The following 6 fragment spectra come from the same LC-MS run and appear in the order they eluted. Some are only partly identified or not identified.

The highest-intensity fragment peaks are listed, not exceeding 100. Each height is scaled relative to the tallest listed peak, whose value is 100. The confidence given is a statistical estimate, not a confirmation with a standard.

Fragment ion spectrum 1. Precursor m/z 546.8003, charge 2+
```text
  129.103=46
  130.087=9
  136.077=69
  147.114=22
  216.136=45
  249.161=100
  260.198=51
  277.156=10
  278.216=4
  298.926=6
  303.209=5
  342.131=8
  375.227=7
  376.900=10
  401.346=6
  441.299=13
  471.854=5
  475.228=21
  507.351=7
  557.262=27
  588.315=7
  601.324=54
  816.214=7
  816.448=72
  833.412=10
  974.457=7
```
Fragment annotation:
129.103 → y1-H2O
130.087 → y1-NH3
136.077 → immonium Y
147.114 → y1
216.136 → int SK
249.161 → a2
260.198 → y2
277.156 → b2
342.131 → int PEN[Deamidated]
375.227 → y3
601.324 → y5
816.448 → y7
833.412 → b7
Rank 1: YISKPEN[Deamidated]LK (prob. 0.99)
Calculated mass: 1091.5863 Da | Error: -0.2 ppm | Bond coverage: 5 of 8

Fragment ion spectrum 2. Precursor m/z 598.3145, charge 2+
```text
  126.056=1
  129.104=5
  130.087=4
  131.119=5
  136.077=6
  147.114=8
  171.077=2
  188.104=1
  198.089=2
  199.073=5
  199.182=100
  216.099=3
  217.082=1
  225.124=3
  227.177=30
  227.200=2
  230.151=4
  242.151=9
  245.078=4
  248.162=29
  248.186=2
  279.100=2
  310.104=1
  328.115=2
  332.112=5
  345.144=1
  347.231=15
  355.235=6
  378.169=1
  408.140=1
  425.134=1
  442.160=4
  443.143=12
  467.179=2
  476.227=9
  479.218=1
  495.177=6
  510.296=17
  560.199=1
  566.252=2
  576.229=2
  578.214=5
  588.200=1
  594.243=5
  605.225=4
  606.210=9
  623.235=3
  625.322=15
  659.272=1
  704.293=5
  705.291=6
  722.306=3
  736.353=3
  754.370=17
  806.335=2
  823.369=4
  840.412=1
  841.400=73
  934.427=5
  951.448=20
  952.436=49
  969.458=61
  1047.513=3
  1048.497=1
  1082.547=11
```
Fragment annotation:
129.104 → y1-H2O
130.087 → y1-NH3
136.077 → immonium Y
147.114 → y1
188.104 → int QS-CO
198.089 → int QS-H2O
199.073 → int SE-H2O
199.182 → a2
216.099 → int QS
217.082 → int SE
227.177 → b2
230.151 → y2-H2O
242.151 → int LQ
245.078 → int EN[Deamidated]
248.162 → y2
279.100 → int N[Deamidated]Y
332.112 → int SEN[Deamidated]
345.144 → int QSE
347.231 → y3
355.235 → b3
378.169 → int N[Deamidated]YV
408.140 → int EN[Deamidated]Y
476.227 → y8-H2O++
479.218 → int N[Deamidated]YVT
495.177 → int SEN[Deamidated]Y
510.296 → y4
625.322 → y5
736.353 → y6-H2O
754.370 → y6
841.400 → y7
951.448 → y8-H2O
952.436 → y8-NH3
969.458 → y8
1082.547 → y9
Rank 1: LLQSEN[Deamidated]YVTK (prob. 0.99)
Calculated mass: 1194.6132 Da | Error: +1.0 ppm | Bond coverage: 9 of 9

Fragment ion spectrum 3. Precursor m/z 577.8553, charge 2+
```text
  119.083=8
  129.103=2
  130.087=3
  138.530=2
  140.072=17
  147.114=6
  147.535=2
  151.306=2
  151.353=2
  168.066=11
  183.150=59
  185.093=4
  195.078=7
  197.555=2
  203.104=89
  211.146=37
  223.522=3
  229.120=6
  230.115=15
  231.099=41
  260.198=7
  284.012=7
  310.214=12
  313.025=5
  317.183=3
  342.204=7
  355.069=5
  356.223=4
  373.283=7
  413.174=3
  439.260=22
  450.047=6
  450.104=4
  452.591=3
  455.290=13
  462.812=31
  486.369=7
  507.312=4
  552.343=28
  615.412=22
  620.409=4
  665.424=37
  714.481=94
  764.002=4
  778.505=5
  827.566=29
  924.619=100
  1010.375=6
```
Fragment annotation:
129.103 → y1-H2O
130.087 → y1-NH3
147.114 → y1
183.150 → int PI-CO
203.104 → a2
211.146 → int PI
229.120 → int VE
231.099 → b2
260.198 → y2
310.214 → int PIV
342.204 → int IVE
356.223 → int EIL
373.283 → y3
439.260 → int Q[Deamidated]PIV
455.290 → int IVEI
462.812 → y8++
486.369 → y4
552.343 → int PIVEI
615.412 → y5
665.424 → int PIVEIL
714.481 → y6
827.566 → y7
924.619 → y8
Rank 1: TQ[Deamidated]PIVEILLK (prob. 0.99)
Calculated mass: 1153.6958 Da | Error: +0.2 ppm | Bond coverage: 8 of 9

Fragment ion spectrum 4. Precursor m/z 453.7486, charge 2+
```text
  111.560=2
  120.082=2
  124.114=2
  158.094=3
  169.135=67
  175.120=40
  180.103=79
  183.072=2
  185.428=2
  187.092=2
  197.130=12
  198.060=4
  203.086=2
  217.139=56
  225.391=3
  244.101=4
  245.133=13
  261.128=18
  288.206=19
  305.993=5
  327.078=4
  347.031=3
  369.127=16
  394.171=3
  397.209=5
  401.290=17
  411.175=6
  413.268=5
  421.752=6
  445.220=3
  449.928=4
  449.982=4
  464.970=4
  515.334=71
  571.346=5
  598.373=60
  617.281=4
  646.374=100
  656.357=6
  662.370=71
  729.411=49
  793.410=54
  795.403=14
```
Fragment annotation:
158.094 → y1-NH3
175.120 → y1
197.130 → b2-CH4SO
261.128 → b2
288.206 → y2
397.209 → y6++
401.290 → y3
421.752 → p-CH4SO++
515.334 → y4
646.374 → y5
729.411 → y6-CH4SO
793.410 → y6
Rank 1: LM[Oxidation]MNLLR (prob. 0.75); LMM[Oxidation]NLLR (prob. 0.25)
The fragments leave the site open.

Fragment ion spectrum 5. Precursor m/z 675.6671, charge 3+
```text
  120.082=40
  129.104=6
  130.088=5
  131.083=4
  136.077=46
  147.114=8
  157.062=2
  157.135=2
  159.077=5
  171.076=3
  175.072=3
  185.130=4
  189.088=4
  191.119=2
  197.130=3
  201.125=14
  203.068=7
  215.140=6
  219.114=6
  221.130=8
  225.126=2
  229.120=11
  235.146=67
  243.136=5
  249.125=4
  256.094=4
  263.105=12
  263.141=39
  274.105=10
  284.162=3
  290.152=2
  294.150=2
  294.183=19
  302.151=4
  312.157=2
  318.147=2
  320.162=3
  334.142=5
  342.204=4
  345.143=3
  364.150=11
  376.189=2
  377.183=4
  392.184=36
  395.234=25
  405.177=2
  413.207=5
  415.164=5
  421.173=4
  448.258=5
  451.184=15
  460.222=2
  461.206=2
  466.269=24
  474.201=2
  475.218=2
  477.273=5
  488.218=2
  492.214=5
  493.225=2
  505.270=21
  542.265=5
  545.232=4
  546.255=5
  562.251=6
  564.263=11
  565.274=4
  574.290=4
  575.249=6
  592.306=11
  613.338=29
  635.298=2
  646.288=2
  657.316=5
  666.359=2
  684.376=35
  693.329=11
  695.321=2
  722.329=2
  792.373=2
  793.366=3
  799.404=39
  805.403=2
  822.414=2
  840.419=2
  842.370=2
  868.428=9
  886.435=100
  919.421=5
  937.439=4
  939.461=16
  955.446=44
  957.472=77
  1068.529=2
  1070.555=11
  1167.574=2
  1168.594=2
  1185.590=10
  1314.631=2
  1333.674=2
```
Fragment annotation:
120.082 → immonium F
129.104 → y1-H2O
130.088 → y1-NH3
131.083 → int AS-CO
136.077 → immonium Y
147.114 → y1
157.135 → int IA-CO
159.077 → int AS
171.076 → int ST-H2O
175.072 → int SD-CO
185.130 → int IA
189.088 → int ST
191.119 → int AF-CO
201.125 → int LS
203.068 → int SD
215.140 → int EL-CO
219.114 → int AF
221.130 → int TF-CO
225.126 → y4-NH3++
229.120 → int VE
235.146 → a2
243.136 → int EL
249.125 → int TF
256.094 → int ASD-H2O
263.105 → int FD
263.141 → b2
274.105 → int ASD
290.152 → int AFA
294.183 → y2
302.151 → int FAT-H2O
320.162 → int FAT
334.142 → int DAF
342.204 → int VEL
345.143 → int ASDA
364.150 → int TFD
376.189 → int FDI
392.184 → b3
395.234 → y3
405.177 → int DAFA
421.173 → int SDAF
448.258 → y4-H2O
451.184 → int STFD
466.269 → y4
477.273 → a4
505.270 → b4
574.290 → b5-H2O
592.306 → b5
613.338 → y5
666.359 → y6-H2O
684.376 → y6
799.404 → y7
822.414 → b7-H2O
840.419 → b7
868.428 → y8-H2O
886.435 → y8
937.439 → b8-H2O
939.461 → y9-H2O
955.446 → b8
957.472 → y9
1068.529 → b9
1070.555 → y10
1167.574 → y11-H2O
1185.590 → y11
Rank 1: YVELSTFDIASDAFATFK (prob. 0.99)
Calculated mass: 2023.9779 Da | Error: +0.8 ppm | Bond coverage: 15 of 17

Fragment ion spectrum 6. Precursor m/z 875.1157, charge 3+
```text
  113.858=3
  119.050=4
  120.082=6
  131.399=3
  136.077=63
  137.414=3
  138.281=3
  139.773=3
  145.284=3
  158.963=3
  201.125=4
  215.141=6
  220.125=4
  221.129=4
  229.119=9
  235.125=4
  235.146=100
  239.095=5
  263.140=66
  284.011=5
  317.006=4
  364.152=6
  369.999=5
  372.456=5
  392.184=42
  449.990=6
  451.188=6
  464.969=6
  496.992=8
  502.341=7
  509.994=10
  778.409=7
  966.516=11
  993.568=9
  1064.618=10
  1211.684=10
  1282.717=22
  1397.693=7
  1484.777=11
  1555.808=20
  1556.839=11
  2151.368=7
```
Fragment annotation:
120.082 → immonium F
136.077 → immonium Y
201.125 → int LS
215.141 → int LT
229.119 → int VE
235.146 → a2
263.140 → b2
364.152 → int TFD
392.184 → b3
502.341 → y4
778.409 → y14++
993.568 → y8
1064.618 → y9
1211.684 → y10
1282.717 → y11
1484.777 → y13
1555.808 → y14
Rank 1: YVELSTFDIASDAFATFKDLLTR (prob. 0.90)
Calculated mass: 2622.3217 Da | Error: +1.3 ppm | Bond coverage: 9 of 22

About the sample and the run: The biological source of the sample is Homo sapiens. Peptides were produced with trypsin as the protease. Precursors were fragmented using HCD.